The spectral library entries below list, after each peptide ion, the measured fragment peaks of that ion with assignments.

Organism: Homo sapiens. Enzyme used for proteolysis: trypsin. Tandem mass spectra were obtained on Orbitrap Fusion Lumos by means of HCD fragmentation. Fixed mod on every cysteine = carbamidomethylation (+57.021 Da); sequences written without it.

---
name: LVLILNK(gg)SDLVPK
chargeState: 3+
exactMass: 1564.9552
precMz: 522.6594
peaks:
  147.1125: 143  # y1
  159.0759: 43
  159.0910: 83
  178.2139: 999
  185.1645: 809  # a2
  199.1805: 402  # internal LI-CO
  213.1595: 365  # b2
  226.1537: 110  # y2-H2O
  227.1761: 125  # internal LI
  228.1299: 57
  244.1386: 96
  244.1654: 825  # y2
  301.0587: 56
  391.2343: 175
  416.2628: 72
  441.6422: 60
  507.7837: 92  # y8^2
  517.6191: 66
  564.3248: 109  # y9^2
  577.3511: 161
  657.3489: 111
  658.3757: 141  # y6
  659.3928: 93
  677.4050: 74  # y11^2
  677.9103: 77  # y11^2 isotope
  771.4003: 104
  867.4518: 85
  884.4841: 159
  997.5557: 118
  1014.5582: 191  # y8
  1110.6478: 156  # b9
  1127.6453: 240  # y9
ID confidence: 0.99